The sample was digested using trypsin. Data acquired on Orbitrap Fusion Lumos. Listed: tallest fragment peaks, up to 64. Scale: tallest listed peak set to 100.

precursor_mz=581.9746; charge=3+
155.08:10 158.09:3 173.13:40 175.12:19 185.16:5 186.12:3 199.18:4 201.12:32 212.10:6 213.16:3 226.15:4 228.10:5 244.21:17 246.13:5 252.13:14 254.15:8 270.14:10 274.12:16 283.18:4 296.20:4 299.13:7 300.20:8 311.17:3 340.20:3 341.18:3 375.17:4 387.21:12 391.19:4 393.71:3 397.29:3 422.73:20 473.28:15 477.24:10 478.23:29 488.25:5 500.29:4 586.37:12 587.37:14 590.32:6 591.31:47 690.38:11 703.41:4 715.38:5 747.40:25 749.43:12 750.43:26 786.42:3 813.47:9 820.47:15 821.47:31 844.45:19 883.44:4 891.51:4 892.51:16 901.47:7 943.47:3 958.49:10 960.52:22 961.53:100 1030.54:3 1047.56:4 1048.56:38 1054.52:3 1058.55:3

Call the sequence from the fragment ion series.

Neutral precursor mass: 1742.902 Da, from m/z 581.9746 at charge 3+.

y series, read from the C-terminus, beginning at water plus a proton (19.018):
y1 175.12: +156.10 = R
y3 391.19: +216.07 = a gap (could be D + T, or E + S, in either order)
y4 478.23: +87.04 = S
y5 591.31: +113.08 = L/I
y6 690.38: +99.07 = V
y7 747.40: +57.02 = G
y8 844.45: +97.05 = P
y9 901.47: +57.02 = G
y10 958.49: +57.02 = G
From the final y ion to the whole peptide (MH+): 785.42 = a gap, not read here

The b series is read from the N-terminus and starts from a proton (1.007):
b2 274.12: +273.11 = a gap (could be C(+57.02) + L/I, or S + W, in either order)
b3 387.21: +113.09 = L/I
b4 500.29: +113.08 = L/I
b6 715.38: +215.09 = a gap (could be N + T, or Q + S, in either order)
b7 786.42: +71.04 = A

Partial sequence: <273.11>LL<215.09>AGGPGVLS<216.07>R. Any L could be I.

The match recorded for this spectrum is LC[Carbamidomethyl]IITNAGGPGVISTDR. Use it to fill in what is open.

- LC[Carbamidomethyl]: calculated 273.115, observed 273.11
- TN: calculated 215.091, observed 215.09
- TD: calculated 216.075, observed 216.07
The peptide's calculated mass is 1742.899 Da.

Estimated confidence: near certain, 99%
Peak labels:
158.09	y1-NH3
175.12	y1
212.10	int. GGP
246.13	a2
254.15	int. PGV
274.12	b2
311.17	int. GPGV
387.21	b3
391.19	y3
422.73	y8 2+
478.23	y4
488.25	int. C[Carbamidomethyl]IIT
500.29	b4
591.31	y5
690.38	y6
715.38	b6
747.40	y7
786.42	b7
844.45	y8
883.44	b9-NH3
901.47	y9
958.49	y10
Likely also present: LDKGSIDDVVLIGGSTR, charge 3, m/z 582.32; its peaks: y5 477.24, y6 590.32, y7 703.41, b9 943.47